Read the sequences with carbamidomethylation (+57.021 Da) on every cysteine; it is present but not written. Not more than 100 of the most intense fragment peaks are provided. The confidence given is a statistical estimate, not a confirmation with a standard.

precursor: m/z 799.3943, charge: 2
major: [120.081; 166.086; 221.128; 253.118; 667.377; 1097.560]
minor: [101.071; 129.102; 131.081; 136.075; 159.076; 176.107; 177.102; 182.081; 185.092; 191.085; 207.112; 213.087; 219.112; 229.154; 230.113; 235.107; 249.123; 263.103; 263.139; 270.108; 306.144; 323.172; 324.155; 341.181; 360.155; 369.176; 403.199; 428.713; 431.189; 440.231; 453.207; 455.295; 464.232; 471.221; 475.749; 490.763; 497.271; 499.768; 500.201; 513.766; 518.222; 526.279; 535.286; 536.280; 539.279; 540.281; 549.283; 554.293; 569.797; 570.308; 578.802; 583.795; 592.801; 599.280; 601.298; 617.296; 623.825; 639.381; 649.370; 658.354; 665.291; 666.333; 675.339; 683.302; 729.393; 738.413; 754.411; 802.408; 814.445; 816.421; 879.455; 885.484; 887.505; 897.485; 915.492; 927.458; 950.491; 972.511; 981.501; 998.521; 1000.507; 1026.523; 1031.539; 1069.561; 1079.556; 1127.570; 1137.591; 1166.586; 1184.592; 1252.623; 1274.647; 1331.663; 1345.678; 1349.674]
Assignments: Imm-F = 120.081, internal AS-CO = 131.081, internal AS = 159.076, y1 = 166.086, internal PN[Deamidated]-CO = 185.092, internal PN[Deamidated] = 213.087, internal FA = 219.112, a2 = 221.128, y2-H2O = 235.107, b2 = 249.123, y2 = 253.118, internal DF = 263.103, internal PN[Deamidated]G = 270.108, y3-H2O = 306.144, y3 = 324.155, internal FPN[Deamidated] = 360.155, internal PN[Deamidated]GV = 369.176, internal PDFA = 431.189, y4 = 471.221, internal PN[Deamidated]GVK = 497.271, b5 = 518.222, internal PN[Deamidated]GVKG = 554.293, b6-H2O = 599.280, b6 = 617.296, y6-H2O = 665.291, y13-H2O²⁺ = 666.333, y13²⁺ = 675.339, y6 = 683.302, b8 = 802.408, b9-H2O = 897.485, b9 = 915.492, y9 = 981.501, b11 = 1127.570, y11 = 1137.591, y12 = 1252.623, b12 = 1274.647, y13-H2O = 1331.663, b13 = 1345.678, y13 = 1349.674
Best match: TFPN[Deamidated]GVKGLPDFASF
Confidence in the match: confident
Competing matches: none in contention
Modifications: deamidation on N4
Theoretical neutral mass: 1596.7824 Da
Intensity explained: 58%
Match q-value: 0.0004
Source protein: Peroxisomal 2,4-dienoyl-CoA reductase [(3E)-enoyl-CoA-producing] (DECR2, Q9NUI1)
Stretches of unproven order: T1-F2, K7-G8, P10-D11

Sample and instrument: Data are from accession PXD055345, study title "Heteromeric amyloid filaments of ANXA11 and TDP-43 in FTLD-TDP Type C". Sampled organism(s): Homo sapiens. Conditions of this sample: material: prefrontal cortex, sarkosyl-insoluble filament extract; clinical group: FTLD-TDP type C; extract: sarkosyl-insoluble, chymotrypsin digest; fraction: 2. Proteolytic enzyme: chymotrypsin. The spectra come from Q Exactive Plus, and fragmentation was by HCD.